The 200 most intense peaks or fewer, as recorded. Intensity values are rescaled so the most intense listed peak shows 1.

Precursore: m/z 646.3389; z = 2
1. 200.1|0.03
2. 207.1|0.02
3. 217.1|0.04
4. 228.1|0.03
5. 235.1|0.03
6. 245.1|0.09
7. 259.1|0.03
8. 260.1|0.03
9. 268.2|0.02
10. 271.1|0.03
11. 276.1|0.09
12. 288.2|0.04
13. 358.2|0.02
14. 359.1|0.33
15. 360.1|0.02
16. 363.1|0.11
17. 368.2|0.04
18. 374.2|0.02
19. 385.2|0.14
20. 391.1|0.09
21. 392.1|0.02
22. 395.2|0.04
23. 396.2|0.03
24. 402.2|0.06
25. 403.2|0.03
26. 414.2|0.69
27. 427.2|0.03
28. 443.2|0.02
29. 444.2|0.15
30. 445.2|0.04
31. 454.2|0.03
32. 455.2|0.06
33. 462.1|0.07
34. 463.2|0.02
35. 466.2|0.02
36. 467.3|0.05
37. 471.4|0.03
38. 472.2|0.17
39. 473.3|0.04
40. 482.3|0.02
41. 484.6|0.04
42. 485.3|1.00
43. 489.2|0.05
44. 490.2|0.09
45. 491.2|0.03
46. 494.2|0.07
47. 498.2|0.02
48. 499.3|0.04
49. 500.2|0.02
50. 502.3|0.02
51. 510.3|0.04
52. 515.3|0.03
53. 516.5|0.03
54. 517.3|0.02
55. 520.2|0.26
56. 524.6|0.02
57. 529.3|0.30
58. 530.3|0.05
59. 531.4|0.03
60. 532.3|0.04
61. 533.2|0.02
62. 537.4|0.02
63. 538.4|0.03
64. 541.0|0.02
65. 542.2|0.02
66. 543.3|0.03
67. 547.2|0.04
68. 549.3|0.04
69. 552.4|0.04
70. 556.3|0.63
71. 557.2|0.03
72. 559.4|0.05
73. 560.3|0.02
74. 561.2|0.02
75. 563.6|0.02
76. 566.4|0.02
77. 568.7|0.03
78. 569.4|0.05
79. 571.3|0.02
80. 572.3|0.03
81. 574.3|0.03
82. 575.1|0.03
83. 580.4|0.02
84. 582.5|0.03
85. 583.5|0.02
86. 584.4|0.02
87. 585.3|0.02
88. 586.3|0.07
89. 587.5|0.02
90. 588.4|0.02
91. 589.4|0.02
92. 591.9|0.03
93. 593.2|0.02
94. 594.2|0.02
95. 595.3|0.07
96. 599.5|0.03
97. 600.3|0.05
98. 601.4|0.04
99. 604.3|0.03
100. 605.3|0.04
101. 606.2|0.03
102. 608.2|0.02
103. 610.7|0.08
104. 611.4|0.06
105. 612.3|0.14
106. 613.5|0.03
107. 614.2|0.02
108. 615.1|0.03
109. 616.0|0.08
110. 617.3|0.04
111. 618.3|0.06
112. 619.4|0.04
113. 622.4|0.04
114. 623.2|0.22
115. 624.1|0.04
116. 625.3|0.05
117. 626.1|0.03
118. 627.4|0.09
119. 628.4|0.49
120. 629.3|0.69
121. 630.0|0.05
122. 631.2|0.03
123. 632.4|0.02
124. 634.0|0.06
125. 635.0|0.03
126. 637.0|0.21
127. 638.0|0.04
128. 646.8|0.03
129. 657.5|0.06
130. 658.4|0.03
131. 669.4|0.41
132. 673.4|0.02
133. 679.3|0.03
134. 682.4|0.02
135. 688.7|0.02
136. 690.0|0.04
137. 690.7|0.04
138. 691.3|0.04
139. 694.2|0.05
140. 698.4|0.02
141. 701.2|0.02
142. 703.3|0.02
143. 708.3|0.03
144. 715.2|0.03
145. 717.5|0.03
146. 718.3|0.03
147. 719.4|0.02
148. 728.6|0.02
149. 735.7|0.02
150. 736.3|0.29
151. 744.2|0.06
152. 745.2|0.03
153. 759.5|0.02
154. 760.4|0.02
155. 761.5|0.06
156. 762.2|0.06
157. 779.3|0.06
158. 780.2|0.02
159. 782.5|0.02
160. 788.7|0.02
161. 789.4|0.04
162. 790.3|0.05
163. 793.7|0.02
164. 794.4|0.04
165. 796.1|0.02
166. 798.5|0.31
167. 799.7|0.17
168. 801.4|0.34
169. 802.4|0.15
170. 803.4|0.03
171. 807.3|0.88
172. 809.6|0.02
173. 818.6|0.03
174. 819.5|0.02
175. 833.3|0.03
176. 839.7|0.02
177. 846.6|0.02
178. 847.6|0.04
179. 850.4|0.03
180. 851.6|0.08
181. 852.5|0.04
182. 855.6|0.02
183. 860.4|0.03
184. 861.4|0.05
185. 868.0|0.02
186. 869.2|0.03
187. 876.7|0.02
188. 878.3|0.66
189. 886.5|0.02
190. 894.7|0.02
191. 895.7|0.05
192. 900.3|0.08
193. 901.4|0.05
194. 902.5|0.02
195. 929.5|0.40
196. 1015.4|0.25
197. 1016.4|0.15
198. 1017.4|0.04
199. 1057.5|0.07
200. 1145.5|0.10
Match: AYQMEIAAPGLK
Assignment confidence: 0.99
PTMs: none; Formula: C58H94N14O17S; Monoisotopic mass: 1290.6642 Da; Intensity explained: 45%; Bond coverage: 8 of 11; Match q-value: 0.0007; Observed mass: 1290.663 Da; Residues the ladder does not order: A1-Y2, P9-L11
Fragment assignments:
| m/z | ion |
|---|---|
| 207.1 | a2 |
| 217.1 | b2-H2O |
| 235.1 | b2 |
| 363.1 | b3 |
| 414.2 | y4 |
| 466.2 | a4 |
| 485.3 | y5 |
| 494.2 | b4 |
| 520.2 | y10-H2O++ |
| 529.3 | y10++ |
| 556.3 | y6 |
| 557.2 | y6 isotope |
| 623.2 | b5 |
| 624.1 | b5 isotope |
| 669.4 | y7 |
| 736.3 | b6 |
| 790.3 | b7-NH3 |
| 798.5 | y8 |
| 807.3 | b7 |
| 861.4 | b8-NH3 |
| 878.3 | b8 |
| 929.5 | y9 |
| 1015.4 | b10-NH3 |
| 1016.4 | b10-NH3 isotope |
| 1057.5 | y10 |
| 1145.5 | b11 |

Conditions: Digested with trypsin. Instrument used: LTQ Orbitrap Velos. Fragmentation used: CID. Fragment tolerance: 0.5 m/z.